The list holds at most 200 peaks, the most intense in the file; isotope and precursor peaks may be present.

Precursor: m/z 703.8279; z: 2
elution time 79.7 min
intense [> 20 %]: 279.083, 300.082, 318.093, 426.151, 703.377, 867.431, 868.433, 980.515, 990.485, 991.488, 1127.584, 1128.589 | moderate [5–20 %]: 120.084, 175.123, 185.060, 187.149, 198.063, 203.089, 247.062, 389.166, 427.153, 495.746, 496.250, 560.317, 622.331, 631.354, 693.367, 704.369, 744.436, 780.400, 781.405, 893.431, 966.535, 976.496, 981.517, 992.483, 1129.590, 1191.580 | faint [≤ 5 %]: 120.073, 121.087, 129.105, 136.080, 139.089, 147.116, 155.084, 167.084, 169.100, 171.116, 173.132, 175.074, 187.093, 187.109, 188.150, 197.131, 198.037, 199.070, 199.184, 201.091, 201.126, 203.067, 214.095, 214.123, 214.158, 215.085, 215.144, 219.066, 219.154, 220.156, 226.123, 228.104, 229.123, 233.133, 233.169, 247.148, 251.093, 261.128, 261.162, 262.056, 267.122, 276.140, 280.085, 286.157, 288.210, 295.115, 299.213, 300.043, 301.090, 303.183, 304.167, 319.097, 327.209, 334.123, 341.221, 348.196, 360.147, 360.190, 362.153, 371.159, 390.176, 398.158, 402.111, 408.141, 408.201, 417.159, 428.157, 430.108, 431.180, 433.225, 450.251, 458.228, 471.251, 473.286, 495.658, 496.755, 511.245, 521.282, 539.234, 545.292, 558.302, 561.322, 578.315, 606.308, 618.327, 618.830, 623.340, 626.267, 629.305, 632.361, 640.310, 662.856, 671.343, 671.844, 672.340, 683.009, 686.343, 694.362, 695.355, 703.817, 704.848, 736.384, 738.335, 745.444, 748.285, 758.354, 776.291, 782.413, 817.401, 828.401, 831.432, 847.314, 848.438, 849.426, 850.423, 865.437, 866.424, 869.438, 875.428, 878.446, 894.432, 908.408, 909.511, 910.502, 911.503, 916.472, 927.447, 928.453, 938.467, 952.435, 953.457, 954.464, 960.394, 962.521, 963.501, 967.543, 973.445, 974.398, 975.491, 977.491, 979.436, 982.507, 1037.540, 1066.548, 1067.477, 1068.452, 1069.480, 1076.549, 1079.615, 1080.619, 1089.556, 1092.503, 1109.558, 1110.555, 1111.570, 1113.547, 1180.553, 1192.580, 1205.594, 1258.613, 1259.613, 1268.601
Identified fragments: y(4) (473.286) | y(5) +S (560.317) | y(6) +A (631.354) | y(7) +I (744.436) | y(8) +C[Methylthio] (893.431) | y(9) +P (990.485) | y(9)++ (495.746) | y(10) +V (1089.556) | b(2) +DS (203.067) | b(3) +D (318.093) | b(4) +V (417.159) | b(7) +PC[Methylthio]I (776.291) | y(8)-H2O (875.428) | y(9)-NH3 (973.445) | b(3)-H2O (300.082) | a(2) (175.074) | a(4) (389.166) | int. C[Methylthio]IA (334.123) | int. PC[Methylthio]IA (431.180) | b(3) isotope (319.097) | y(9)++ isotope (496.250) | y(9)++ 2nd isotope (496.755) | y(5) isotope (561.322) | y(6) isotope (632.361) | y(7) isotope (745.444) | y(8) isotope (894.432) | y(9) isotope (991.488) | y(9) 2nd isotope (992.483)
Peptide: DSDVPC[Methylthio]IASGQLR (0.99)
Mods: methylthio (MMTS) blocking on C6 | Chemical formula: C56H95N17O21S2 | Monoisotopic mass: 1405.6330 Da | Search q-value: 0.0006 | Organism: Rattus norvegicus | Observed mass: 1405.641 Da | Order not fixed by the main ion series: D1-S2, G10-R13
Further peaks fit a co-eluting peptide: M[Oxidation]MFLSSATAFQR, 2+, precursor 703.33. Ions: b(2) (279.083) | b(3) (426.151) | y(4) (521.282) | b(4) (539.234) | y(5) (622.331) | b(5) (626.267) | y(6) (693.367) | y(7) (780.400) | y(8) (867.431) | y(9) (980.515) | y(10) (1127.584)

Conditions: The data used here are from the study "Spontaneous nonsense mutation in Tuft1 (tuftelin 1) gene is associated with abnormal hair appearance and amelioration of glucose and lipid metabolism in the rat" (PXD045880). The sample is from Rattus norvegicus. Experimental condition: strain: BXH6 recombinant inbred; material: liver; genotype: Tuft1 nonsense mutant. Protein cleavage by trypsin. Mass spectrometer: Orbitrap Exploris 480. Fragmentation method: HCD.